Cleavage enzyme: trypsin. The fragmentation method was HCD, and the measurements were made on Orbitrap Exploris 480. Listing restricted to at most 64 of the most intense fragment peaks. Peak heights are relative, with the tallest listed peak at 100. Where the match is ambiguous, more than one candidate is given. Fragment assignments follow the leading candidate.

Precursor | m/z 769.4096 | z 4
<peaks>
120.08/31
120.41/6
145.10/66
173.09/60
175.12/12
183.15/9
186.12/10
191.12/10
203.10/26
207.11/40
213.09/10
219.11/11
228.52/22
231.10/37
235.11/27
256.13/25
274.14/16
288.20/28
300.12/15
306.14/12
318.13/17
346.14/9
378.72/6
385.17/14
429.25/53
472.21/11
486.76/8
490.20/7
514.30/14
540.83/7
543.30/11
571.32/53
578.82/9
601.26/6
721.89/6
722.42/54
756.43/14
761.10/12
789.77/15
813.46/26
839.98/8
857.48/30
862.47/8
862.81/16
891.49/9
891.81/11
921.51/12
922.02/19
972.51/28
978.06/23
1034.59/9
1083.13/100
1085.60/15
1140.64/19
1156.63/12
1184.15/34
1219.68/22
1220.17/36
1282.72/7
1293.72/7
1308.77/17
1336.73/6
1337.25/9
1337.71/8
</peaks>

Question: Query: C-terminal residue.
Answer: That is arginine (R).

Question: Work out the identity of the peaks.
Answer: [(175.12, "y1+"), (288.20, "y2+"), (514.30, "y4+"), (571.32, "y5+"), (756.43, "y6+"), (378.72, "y6++"), (857.48, "y7+"), (429.25, "y7++"), (972.51, "y8+"), (486.76, "y8++"), (1085.60, "y9+"), (543.30, "y9++"), (1156.63, "y10+"), (578.82, "y10++"), (839.98, "y15++"), (921.51, "y16++"), (978.06, "y17++"), (1034.59, "y18++"), (1083.13, "y19++"), (722.42, "y19+++"), (1140.64, "y20++"), (1184.15, "y21++"), (789.77, "y21+++"), (1219.68, "y22++"), (813.46, "y22+++"), (862.47, "y23+++"), (1336.73, "y24++"), (891.49, "y24+++"), (173.09, "b2+"), (274.14, "b3+"), (256.13, "b3-H2O+"), (385.17, "b4-H2O+"), (472.21, "b5-H2O+"), (145.10, "a2+"), (191.12, "int. FA-CO"), (203.10, "int. TE-CO"), (207.11, "int. SF-CO"), (213.09, "int. DP"), (219.11, "int. FA"), (231.10, "int. TE"), (235.11, "int. SF"), (300.12, "int. SDP"), (306.14, "int. SFA"), (318.13, "int. TES"), (120.08, "imm F"), (862.81, "y23+++ isotope"), (922.02, "y16++ isotope"), (1220.17, "y22++ isotope")]

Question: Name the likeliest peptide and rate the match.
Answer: TATESFASDPILYRPVAVALDTK[+57.0215]GPEIR, 0.90

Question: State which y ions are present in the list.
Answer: y1, y2, y4, y5, y6, y7, y8, y9, y10, y15, y16, y17, y18, y19, y20, y21, y22, y23 and y24.